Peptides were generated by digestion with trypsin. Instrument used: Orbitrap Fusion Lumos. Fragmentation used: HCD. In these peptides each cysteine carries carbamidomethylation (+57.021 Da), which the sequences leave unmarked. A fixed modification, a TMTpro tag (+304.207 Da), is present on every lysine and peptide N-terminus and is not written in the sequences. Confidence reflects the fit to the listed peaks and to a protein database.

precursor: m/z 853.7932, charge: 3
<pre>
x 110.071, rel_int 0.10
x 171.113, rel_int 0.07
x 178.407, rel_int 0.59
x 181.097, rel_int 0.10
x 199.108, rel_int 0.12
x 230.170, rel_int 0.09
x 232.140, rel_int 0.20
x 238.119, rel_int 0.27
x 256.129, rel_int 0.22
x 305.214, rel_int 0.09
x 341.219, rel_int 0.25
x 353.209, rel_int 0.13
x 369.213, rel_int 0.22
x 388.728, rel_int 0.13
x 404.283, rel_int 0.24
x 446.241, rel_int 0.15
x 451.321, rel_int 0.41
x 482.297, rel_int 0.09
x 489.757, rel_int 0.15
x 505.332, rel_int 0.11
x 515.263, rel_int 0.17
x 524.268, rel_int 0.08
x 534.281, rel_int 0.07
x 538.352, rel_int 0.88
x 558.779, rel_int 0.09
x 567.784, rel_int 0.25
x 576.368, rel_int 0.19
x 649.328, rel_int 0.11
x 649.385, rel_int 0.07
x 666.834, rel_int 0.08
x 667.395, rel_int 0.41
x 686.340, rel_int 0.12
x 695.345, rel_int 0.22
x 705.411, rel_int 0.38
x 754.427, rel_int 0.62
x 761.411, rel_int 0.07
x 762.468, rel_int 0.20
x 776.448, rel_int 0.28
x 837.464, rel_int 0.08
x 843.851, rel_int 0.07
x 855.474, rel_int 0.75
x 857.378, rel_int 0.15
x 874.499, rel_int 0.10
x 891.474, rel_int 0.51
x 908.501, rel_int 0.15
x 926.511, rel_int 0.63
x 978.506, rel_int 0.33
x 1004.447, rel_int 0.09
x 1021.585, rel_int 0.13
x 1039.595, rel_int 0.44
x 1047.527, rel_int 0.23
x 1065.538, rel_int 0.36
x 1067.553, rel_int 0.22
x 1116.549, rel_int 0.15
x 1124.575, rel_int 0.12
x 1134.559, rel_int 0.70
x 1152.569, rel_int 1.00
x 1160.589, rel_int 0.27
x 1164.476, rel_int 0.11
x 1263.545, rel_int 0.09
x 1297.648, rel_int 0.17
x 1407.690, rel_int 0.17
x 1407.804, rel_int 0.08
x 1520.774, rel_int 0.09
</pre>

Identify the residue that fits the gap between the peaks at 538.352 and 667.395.
Gap 129.043: glutamate (E), residue mass 129.043.

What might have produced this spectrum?
1) VTAEADSSSPTGILATSESK (prob. 99%)

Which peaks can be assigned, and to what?
451.321 → y1+ +K
538.352 → y2+ +S
667.395 → y3+ +E
754.427 → y4+ +S
855.474 → y5+ +T
926.511 → y6+ +A
1039.595 → y7+ +L
1407.804 → y11+
404.283 → b1+ +V
505.332 → b2+ +T
576.368 → b3+ +A
705.411 → b4+ +E
776.448 → b5+ +A
891.474 → b6+ +D
978.506 → b7+ +S
1065.538 → b8+ +S
1152.569 → b9+ +S
1407.690 → b12+ +PTG
1520.774 → b13+ +I
649.385 → y3-H2O+
837.464 → y5-H2O+
908.501 → y6-H2O+
1021.585 → y7-H2O+
1047.527 → b8-H2O+
1134.559 → b9-H2O+
1124.575 → a9+
171.113 → int. GI
181.097 → int. PT-H2O
199.108 → int. PT
238.119 → int. PTG-H2O
256.129 → int. PTG
369.213 → int. PTGI
482.297 → int. PTGIL
305.214 → tag ion

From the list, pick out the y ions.
y1, y2, y3, y4, y5, y6, y7 and y11.

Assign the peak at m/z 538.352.
The peak at m/z 538.352 is y2+: the last 2 residues (SK), charge 1+.

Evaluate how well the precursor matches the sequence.
The deviation from the calculated m/z of 853.7930 is +0.2 ppm.